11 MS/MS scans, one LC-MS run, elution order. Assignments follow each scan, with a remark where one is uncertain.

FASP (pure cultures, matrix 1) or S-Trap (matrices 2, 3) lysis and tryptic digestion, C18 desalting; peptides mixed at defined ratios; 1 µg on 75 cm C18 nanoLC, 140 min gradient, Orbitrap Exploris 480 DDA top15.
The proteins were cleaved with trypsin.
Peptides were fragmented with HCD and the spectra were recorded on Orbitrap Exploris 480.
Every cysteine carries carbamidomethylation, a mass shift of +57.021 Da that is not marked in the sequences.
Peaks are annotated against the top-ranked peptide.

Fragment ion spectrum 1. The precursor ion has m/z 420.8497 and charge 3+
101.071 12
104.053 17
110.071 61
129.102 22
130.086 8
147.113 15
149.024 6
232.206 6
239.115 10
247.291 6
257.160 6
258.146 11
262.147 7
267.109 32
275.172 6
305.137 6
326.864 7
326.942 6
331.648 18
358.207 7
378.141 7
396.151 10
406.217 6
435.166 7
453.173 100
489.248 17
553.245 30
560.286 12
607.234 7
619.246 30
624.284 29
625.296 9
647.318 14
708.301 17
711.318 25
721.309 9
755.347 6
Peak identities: [(101.071, "immonium Q"), (104.053, "immonium M"), (110.071, "immonium H"), (129.102, "y1-18"), (130.086, "y1-17"), (147.113, "y1"), (239.115, "a2"), (257.160, "y2-18"), (258.146, "y2-17"), (267.109, "b2"), (275.172, "y2"), (378.141, "b3-18"), (396.151, "b3"), (435.166, "b4-18"), (453.173, "b4"), (489.248, "y4-64"), (553.245, "y4"), (560.286, "y5-64"), (619.246, "b6-18"), (624.284, "y5"), (647.318, "y6-64"), (708.301, "b7"), (711.318, "y6")]
Proposed peptide: HEEGPSAM[Oxidation]MQK
Conf.: weak
Alternatives: HEEGPSAMM[Oxidation]QK - weak
Too few site-determining ions to place the modification firmly.

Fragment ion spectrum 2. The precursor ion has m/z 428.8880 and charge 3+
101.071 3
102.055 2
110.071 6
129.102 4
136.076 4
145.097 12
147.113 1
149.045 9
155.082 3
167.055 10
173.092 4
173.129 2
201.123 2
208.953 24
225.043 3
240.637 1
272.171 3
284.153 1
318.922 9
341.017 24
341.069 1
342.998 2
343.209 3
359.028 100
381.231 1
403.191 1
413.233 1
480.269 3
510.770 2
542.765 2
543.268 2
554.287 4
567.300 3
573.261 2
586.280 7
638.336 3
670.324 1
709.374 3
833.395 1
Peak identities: [(110.071, "immonium H"), (173.129, "a2"), (201.123, "b2"), (272.171, "y2"), (381.231, "y6-64^2"), (413.233, "y6^2"), (510.770, "y9-64^2"), (542.765, "y9^2"), (543.268, "y9^2 13C"), (554.287, "y10-64^2"), (586.280, "y10^2")]
Proposed peptide: LSGSDHIM[Oxidation]RPR
Conf.: strong

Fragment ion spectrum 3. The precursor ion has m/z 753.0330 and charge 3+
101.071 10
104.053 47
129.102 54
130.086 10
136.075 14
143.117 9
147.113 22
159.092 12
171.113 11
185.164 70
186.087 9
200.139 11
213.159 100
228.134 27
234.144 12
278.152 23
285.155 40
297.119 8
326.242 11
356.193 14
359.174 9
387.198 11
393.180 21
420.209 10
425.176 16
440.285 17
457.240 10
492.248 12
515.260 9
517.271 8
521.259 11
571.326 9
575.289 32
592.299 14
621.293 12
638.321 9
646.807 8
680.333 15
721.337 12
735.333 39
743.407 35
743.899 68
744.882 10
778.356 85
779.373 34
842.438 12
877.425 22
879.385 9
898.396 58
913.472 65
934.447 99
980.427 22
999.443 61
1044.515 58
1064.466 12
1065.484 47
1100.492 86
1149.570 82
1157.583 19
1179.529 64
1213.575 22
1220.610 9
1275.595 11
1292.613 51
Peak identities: [(101.071, "immonium Q"), (104.053, "immonium M"), (129.102, "y1-18"), (130.086, "y1-17"), (136.075, "immonium Y"), (147.113, "y1"), (278.152, "y2"), (393.180, "y3"), (457.240, "b9^2"), (492.248, "y4"), (621.293, "y5"), (735.333, "y6"), (842.438, "b8"), (898.396, "y7"), (913.472, "b9"), (999.443, "y8"), (1044.515, "b10"), (1100.492, "y9"), (1213.575, "y10")]
Proposed peptide: LKDAQNTAAMLTTYNEVDMK
Conf.: very strong
Probably co-isolated: IVINMGVGEATADSK [z=2] - b2 213.159, y2 234.144, b3 326.242, y4 420.209, b4 440.285, y5 521.259, b5 571.326, y7 721.337, y8 778.356, y9 877.425, y10 934.447, y11 1065.484, y12 1179.529, y13 1292.613

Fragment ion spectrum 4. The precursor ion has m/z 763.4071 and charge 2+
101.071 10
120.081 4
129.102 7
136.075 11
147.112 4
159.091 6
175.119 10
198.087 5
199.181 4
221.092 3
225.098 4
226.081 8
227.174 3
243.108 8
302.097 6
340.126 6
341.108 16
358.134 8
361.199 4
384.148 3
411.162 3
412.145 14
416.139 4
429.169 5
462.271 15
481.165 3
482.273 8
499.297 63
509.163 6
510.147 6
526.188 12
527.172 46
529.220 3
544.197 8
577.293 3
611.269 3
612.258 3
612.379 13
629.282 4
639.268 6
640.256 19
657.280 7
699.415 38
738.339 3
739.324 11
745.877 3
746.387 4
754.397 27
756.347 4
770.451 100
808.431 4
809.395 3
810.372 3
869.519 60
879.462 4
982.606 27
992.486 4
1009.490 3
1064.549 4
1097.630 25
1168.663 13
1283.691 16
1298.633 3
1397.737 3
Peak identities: [(101.071, "a1"), (175.119, "y1"), (225.098, "b2-18"), (226.081, "b2-17"), (243.108, "b2"), (302.097, "DAD internal"), (340.126, "b3-18"), (341.108, "b3-17"), (358.134, "b3"), (411.162, "b4-18"), (412.145, "b4-17"), (416.139, "NDAD internal"), (429.169, "b4"), (482.273, "y4-17"), (499.297, "y4"), (526.188, "b5-18"), (527.172, "b5-17"), (544.197, "b5"), (612.379, "y5"), (629.282, "a6"), (639.268, "b6-18"), (640.256, "b6-17"), (657.280, "b6"), (699.415, "y6"), (738.339, "b7-18"), (739.324, "b7-17"), (754.397, "precursor-18^2"), (756.347, "b7"), (770.451, "y7"), (869.519, "y8"), (982.606, "y9"), (1009.490, "b10-18"), (1097.630, "y10"), (1168.663, "y11"), (1283.691, "y12"), (1397.737, "y13")]
Proposed peptide: QNDADLVASIPQVR
Conf.: strong

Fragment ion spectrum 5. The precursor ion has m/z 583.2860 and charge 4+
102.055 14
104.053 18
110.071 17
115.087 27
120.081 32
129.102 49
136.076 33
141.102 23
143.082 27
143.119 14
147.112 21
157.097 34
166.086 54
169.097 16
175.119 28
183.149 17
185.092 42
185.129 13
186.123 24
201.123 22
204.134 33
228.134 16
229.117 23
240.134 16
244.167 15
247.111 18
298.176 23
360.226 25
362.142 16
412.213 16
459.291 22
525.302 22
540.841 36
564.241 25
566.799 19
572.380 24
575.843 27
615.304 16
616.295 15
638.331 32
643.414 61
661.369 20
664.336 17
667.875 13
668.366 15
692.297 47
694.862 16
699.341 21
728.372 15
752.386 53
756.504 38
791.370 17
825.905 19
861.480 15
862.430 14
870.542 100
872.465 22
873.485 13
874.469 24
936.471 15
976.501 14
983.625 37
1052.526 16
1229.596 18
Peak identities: [(102.055, "immonium E"), (104.053, "immonium M"), (110.071, "immonium H"), (136.076, "immonium Y"), (175.119, "y1"), (564.241, "y4"), (615.304, "b11^2"), (692.297, "y5"), (699.341, "b13^2"), (791.370, "y6"), (1229.596, "b11")]
Proposed peptide: KAHYALMDIDAPAAAVQEMER
Conf.: strong

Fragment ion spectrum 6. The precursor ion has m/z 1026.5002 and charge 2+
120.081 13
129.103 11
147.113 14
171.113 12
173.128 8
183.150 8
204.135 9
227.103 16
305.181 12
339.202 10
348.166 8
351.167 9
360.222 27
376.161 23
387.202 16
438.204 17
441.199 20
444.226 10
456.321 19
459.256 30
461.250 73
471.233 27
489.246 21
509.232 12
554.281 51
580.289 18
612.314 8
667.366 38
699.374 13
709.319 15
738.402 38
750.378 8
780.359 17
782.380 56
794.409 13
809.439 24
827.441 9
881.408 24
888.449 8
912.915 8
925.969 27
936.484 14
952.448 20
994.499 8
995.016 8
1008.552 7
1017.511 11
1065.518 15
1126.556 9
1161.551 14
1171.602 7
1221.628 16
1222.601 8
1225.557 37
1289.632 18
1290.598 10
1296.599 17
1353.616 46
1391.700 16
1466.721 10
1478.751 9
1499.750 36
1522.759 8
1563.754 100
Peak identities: [(120.081, "immonium F"), (129.103, "y1-18"), (147.113, "y1"), (171.113, "b2"), (339.202, "PLGA internal"), (351.167, "y3"), (438.204, "y4"), (461.250, "a6"), (471.233, "b6-18"), (489.246, "b6"), (509.232, "y5"), (612.314, "PLGACL internal"), (699.374, "b8"), (709.319, "y7"), (738.402, "b9-18"), (750.378, "y16-64^2"), (780.359, "y8"), (782.380, "y16^2"), (809.439, "b10-18"), (827.441, "b10"), (881.408, "y9"), (888.449, "y10-64"), (952.448, "y10"), (994.499, "precursor-64^2"), (1017.511, "precursor-18^2"), (1065.518, "y11"), (1161.551, "y12-64"), (1171.602, "b13"), (1225.557, "y12"), (1296.599, "y13"), (1353.616, "y14"), (1466.721, "y15"), (1499.750, "y16-64"), (1563.754, "y16")]
Proposed peptide: GIGGGFPLGACLATAEAASGM[Oxidation]K
Conf.: very strong

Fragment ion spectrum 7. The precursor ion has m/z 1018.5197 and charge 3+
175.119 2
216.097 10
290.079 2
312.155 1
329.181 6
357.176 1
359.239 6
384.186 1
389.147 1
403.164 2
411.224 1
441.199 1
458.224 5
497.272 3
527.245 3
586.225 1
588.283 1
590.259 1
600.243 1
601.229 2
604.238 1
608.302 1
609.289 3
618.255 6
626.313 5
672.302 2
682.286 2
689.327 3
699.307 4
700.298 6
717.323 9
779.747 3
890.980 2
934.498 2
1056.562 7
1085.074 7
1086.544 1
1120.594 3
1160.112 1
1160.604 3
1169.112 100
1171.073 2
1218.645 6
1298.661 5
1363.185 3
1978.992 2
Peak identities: [(175.119, "y1"), (216.097, "b2"), (290.079, "EC internal"), (312.155, "b3-17"), (329.181, "b3"), (357.176, "NIE internal"), (359.239, "y3"), (389.147, "ECV internal"), (403.164, "IEC internal"), (441.199, "b4-17"), (458.224, "b4"), (590.259, "a5"), (600.243, "b5-18"), (601.229, "b5-17"), (618.255, "b5"), (689.327, "a6"), (699.307, "b6-18"), (700.298, "b6-17"), (717.323, "b6"), (890.980, "y17^2"), (934.498, "y18^2"), (1056.562, "y20^2"), (1085.074, "y21^2"), (1120.594, "y22^2"), (1160.112, "y23-18^2"), (1160.604, "y23-17^2"), (1169.112, "y23^2"), (1171.073, "b22^2"), (1218.645, "y24^2"), (1298.661, "y25^2"), (1363.185, "y26^2")]
Proposed peptide: TNIECVPAGPFSGPMVVSMRPLAPADAIR
Conf.: strong

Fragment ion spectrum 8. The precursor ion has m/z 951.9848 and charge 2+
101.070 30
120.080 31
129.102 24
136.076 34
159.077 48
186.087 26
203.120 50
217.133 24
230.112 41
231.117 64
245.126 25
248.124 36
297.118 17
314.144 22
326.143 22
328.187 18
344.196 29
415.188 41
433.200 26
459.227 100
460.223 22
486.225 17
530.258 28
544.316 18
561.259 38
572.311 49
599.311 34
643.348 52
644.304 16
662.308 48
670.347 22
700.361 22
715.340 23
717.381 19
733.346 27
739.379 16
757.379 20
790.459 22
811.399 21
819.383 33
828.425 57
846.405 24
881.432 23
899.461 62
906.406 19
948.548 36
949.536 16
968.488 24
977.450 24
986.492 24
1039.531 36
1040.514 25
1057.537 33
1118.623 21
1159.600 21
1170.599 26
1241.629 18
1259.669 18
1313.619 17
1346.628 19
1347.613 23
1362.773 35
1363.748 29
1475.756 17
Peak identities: [(101.070, "immonium Q"), (159.077, "AS internal"), (186.087, "GQ internal"), (203.120, "a2"), (230.112, "y3-18"), (231.117, "b2"), (248.124, "y3"), (314.144, "QGQ internal"), (328.187, "VLD internal"), (344.196, "b3"), (415.188, "y5-18"), (433.200, "y5"), (459.227, "b4"), (544.316, "a5"), (561.259, "y6"), (572.311, "b5"), (643.348, "b6"), (644.304, "y7-18"), (662.308, "y7"), (700.361, "b7"), (715.340, "y8-18"), (733.346, "y8"), (811.399, "b8-17"), (828.425, "b8"), (899.461, "b9"), (968.488, "b10-18"), (986.492, "b10"), (1039.531, "b11-18"), (1040.514, "b11-17"), (1057.537, "b11"), (1170.599, "b12"), (1313.619, "y15-18")]
Proposed peptide: MVLDIAGQASALATQGQSAA
Conf.: very strong

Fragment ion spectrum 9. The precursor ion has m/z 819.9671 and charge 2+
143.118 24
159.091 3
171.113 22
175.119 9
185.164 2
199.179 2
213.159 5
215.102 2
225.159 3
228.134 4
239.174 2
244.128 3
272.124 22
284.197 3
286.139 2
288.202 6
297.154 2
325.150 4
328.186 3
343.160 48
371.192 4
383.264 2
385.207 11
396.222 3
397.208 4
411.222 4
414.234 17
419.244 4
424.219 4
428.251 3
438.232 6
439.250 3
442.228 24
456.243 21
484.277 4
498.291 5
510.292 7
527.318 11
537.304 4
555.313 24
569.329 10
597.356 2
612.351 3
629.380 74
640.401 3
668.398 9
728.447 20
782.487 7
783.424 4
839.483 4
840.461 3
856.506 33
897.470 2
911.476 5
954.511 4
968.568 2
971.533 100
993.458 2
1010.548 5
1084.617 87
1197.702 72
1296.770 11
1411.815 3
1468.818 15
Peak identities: [(143.118, "a2"), (171.113, "b2"), (175.119, "y1"), (185.164, "VL-28 internal"), (213.159, "VL internal"), (215.102, "DV internal"), (228.134, "b3"), (272.124, "VGD internal"), (288.202, "y2"), (325.150, "b4-18"), (328.186, "DVL internal"), (343.160, "b4"), (371.192, "VGDV internal"), (385.207, "GDVL internal"), (414.234, "a5"), (419.244, "y3"), (424.219, "b5-18"), (442.228, "b5"), (456.243, "IDQV internal"), (527.318, "a6"), (537.304, "b6-18"), (555.313, "b6"), (612.351, "y5-17"), (629.380, "y5"), (640.401, "a7"), (668.398, "b7"), (728.447, "y6"), (783.424, "b8"), (839.483, "y7-17"), (856.506, "y7"), (911.476, "b9"), (954.511, "y8-17"), (971.533, "y8"), (1010.548, "b10"), (1084.617, "y9"), (1197.702, "y10"), (1296.770, "y11"), (1468.818, "y13")]
Proposed peptide: AVGDVLIDQVPLMLR
Conf.: very strong

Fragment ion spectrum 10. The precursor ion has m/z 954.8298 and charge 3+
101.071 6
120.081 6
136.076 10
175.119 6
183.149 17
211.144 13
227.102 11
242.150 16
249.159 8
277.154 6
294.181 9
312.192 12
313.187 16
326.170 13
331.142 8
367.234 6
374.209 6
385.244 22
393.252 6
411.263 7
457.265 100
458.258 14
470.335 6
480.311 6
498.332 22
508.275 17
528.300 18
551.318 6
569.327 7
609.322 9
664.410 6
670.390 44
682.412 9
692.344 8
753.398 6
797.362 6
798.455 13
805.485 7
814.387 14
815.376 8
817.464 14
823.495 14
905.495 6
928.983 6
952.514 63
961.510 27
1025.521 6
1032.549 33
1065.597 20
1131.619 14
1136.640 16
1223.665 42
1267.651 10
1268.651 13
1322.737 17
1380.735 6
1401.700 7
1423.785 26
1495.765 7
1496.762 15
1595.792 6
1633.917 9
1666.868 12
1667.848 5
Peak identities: [(101.071, "immonium Q"), (120.081, "immonium F"), (136.076, "immonium Y"), (175.119, "y1"), (331.142, "b3"), (670.390, "y6"), (797.362, "b7-17"), (798.455, "y7"), (814.387, "b7"), (961.510, "y8"), (1032.549, "y9"), (1131.619, "y10")]
Proposed peptide: MAQLNQQPLGTGPFTFVAYQPDAVIR
Conf.: strong
Probably co-isolated: YLPITVSALPFVTPTYK [z=2] - b2 277.154, b3 374.209, y4 508.275, y5 609.322, y8 952.514, y9 1065.597, y10 1136.640, y11 1223.665, y12 1322.737, y13 1423.785, y15 1633.917

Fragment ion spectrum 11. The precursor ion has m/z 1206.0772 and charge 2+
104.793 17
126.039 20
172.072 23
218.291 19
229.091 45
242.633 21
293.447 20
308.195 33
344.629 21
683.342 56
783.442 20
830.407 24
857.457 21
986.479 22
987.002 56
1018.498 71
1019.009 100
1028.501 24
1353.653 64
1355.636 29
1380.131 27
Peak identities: [(172.072, "b2"), (229.091, "b3"), (308.195, "PPL internal"), (683.342, "b7"), (1018.498, "y17^2"), (1028.501, "y8"), (1353.653, "y11")]
Proposed peptide: NGGFPPLM[Oxidation]IDPIDFTQMFAQR
Conf.: strong